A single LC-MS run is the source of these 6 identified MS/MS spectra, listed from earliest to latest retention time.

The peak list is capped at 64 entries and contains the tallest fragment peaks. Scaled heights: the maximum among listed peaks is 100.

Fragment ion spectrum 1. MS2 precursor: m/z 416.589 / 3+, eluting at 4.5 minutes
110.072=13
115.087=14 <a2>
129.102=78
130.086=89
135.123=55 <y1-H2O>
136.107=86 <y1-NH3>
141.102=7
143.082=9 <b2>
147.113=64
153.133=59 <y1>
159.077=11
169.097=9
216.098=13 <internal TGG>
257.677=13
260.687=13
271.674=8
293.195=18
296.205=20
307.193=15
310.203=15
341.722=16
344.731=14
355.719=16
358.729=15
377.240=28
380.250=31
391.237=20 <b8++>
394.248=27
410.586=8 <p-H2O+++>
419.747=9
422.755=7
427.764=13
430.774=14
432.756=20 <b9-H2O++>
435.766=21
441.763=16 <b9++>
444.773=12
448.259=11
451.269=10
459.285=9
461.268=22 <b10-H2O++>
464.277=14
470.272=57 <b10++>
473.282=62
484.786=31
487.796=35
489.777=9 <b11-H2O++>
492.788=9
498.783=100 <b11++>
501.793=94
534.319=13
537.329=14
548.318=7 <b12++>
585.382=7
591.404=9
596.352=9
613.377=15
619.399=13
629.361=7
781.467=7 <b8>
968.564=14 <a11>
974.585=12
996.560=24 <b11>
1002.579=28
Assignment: AAR[Label:13C(6)]K[Label:13C(6)]SAPSTGGVK[Label:13C(6)], fairly confident
PTMs: a heavy SILAC label on R3, a heavy SILAC label on K4 and a heavy SILAC label on K13; Bonds covered: 6 of 12

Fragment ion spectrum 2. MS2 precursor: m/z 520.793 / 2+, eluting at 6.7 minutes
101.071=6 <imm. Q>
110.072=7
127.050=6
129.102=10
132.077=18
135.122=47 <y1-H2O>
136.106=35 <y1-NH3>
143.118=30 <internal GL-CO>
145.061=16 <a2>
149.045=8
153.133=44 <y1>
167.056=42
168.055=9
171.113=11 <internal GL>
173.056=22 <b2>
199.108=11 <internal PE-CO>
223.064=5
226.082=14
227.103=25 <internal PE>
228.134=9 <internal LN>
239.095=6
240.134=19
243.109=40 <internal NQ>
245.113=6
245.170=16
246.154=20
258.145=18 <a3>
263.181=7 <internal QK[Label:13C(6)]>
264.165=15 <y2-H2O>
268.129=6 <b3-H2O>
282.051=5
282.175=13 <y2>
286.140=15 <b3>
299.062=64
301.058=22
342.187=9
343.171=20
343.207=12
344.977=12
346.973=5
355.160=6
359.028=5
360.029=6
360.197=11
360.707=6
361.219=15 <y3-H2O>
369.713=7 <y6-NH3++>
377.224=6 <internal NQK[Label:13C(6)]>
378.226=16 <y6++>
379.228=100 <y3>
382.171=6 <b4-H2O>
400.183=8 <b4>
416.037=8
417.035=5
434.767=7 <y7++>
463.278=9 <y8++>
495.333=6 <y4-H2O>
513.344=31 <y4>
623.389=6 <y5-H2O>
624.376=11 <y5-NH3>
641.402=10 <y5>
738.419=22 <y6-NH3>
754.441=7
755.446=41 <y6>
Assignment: DGLNQK[Label:13C(6)]PEK[Label:13C(6)], confident
PTMs: a heavy SILAC label on K6 and a heavy SILAC label on K9; Bonds covered: 8 of 8; Protein: Solute carrier family 15 member 1 (Slc15a1, Q9JIP7); Species: Mus musculus

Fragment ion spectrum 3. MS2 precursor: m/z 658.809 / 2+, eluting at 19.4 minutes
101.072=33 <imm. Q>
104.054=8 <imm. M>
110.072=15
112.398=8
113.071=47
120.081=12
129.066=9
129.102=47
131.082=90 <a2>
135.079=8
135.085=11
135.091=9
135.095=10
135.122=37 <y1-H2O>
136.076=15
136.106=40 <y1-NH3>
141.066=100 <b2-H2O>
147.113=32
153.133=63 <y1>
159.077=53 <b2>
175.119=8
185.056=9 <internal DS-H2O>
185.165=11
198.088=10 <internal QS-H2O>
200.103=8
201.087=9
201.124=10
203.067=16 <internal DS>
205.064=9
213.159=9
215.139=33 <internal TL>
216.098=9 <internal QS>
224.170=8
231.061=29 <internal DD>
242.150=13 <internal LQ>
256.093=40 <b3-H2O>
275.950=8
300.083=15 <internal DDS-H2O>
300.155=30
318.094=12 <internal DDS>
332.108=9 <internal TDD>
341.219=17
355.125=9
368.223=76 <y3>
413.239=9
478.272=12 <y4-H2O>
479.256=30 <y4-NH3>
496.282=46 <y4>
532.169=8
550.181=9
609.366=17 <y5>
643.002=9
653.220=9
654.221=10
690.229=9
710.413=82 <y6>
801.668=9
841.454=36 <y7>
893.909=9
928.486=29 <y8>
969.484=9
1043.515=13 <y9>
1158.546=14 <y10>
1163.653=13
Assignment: GTDDSMTLQSQK[Label:13C(6)], confident
PTMs: a heavy SILAC label on K12; Bonds covered: 9 of 11

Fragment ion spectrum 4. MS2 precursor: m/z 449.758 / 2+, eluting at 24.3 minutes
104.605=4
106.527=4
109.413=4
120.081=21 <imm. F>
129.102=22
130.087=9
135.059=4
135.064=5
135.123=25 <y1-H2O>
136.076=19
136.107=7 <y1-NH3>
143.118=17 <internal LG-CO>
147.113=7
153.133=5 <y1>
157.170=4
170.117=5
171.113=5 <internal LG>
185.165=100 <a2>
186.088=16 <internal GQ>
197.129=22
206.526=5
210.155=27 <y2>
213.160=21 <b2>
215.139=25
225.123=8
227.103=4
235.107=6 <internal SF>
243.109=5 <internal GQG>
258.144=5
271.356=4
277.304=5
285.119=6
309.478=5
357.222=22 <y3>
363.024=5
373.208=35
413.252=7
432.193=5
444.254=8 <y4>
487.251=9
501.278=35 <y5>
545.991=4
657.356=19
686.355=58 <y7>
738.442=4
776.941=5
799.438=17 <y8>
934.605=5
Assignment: VLGQGSFGK[Label:13C(6)], confident
PTMs: a heavy SILAC label on K9; Bonds covered: 7 of 8

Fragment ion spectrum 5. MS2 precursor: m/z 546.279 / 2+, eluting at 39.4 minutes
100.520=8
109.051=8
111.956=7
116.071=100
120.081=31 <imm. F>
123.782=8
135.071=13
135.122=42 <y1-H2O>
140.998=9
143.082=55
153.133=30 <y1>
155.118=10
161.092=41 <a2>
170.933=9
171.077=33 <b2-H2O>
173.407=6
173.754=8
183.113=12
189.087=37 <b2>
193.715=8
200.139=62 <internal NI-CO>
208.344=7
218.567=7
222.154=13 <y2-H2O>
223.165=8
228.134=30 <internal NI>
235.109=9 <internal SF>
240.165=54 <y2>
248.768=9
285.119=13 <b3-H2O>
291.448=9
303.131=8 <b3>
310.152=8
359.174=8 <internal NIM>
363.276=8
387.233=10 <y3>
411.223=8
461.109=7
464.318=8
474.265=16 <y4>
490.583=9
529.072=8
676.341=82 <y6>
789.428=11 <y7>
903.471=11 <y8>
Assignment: STNIMASFSK[Label:13C(6)], confident
PTMs: a heavy SILAC label on K10; Bonds covered: 7 of 9; Protein: Potassium-transporting ATPase alpha chain 2 (Atp12a, Q9Z1W8); Species: Mus musculus

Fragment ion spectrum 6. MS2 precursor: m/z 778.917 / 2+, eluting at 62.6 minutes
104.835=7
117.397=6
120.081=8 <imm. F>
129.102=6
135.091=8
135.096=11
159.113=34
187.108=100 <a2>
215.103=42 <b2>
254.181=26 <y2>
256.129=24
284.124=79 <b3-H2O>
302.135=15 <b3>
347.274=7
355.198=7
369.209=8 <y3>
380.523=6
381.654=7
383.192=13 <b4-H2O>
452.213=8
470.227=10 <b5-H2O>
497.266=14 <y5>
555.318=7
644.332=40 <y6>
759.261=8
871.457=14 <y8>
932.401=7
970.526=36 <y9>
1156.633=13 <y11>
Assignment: DVSVSVVNIFGADTK[Label:13C(6)], confident
PTMs: a heavy SILAC label on K15; Bonds covered: 9 of 14; Protein: Mucin-13 (Muc13, P19467); Species: Mus musculus

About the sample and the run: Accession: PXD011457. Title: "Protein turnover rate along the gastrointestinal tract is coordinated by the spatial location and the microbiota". Sample from Mus musculus. Epithelial cells were lysed in boiling SDS buffer, digested with LysC by FASP and fractionated by SAX into pH fractions. Mucus samples were prepared by FASP with guanidinium chloride. Analysis was by nanoLC-MS/MS on a Q Exactive. Sample details: treatment: germ-free. Peptide fragmentation: HCD.